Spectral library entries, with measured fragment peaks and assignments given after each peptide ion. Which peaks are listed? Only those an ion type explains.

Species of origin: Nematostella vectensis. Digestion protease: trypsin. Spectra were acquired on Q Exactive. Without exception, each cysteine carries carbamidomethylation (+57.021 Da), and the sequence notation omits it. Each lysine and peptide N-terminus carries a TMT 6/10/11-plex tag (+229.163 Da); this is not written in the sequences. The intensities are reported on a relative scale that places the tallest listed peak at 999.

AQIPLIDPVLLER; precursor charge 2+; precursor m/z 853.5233
169.133 <33> (internal-PV-CO)
175.118 <222> (y1)
183.148 <26> (internal-IP-CO)
197.128 <57> (internal-PV)
211.143 <27> (internal-IP)
230.169 <163> (cleaved tag)
273.211 <68> (a1)
287.134 <24> (y2-NH3)
301.206 <176> (b1)
310.211 <59> (internal-PVL)
400.217 <22> (y3-NH3)
401.269 <74> (a2)
417.244 <17> (y3)
423.295 <18> (internal-PVLL)
429.264 <609> (b2)
513.302 <17> (y4-NH3)
514.353 <206> (a3)
542.348 <347> (b3)
552.337 <22> (internal-PVLLE)
709.421 <35> (y6-NH3)
726.447 <999> (y6)
752.483 <66> (b5)
841.474 <22> (y7)
865.567 <46> (b6)
954.556 <17> (y8)
980.593 <228> (b7)
1077.646 <40> (b8)
1164.694 <278> (y10)
1277.777 <35> (y11)
1405.836 <25> (y12)
Est. probability: 0.99

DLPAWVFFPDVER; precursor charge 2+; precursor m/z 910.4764
120.080 <251> (immonium F)
159.090 <98> (immonium W)
175.117 <476> (y1)
213.084 <113> (internal-PD)
230.167 <620> (cleaved tag)
312.151 <89> (internal-PDV)
345.193 <999> (b1)
403.225 <392> (y3)
430.281 <283> (a2)
458.276 <422> (b2)
555.326 <83> (b3)
615.302 <126> (y5)
626.363 <223> (b4)
762.364 <76> (y6)
784.447 <93> (a5)
812.439 <256> (b5)
1008.502 <132> (y8)
1058.575 <129> (b7)
1194.582 <109> (y9)
1265.621 <75> (y10)
1362.666 <606> (y11)
1475.749 <216> (y12)
Est. probability: 0.99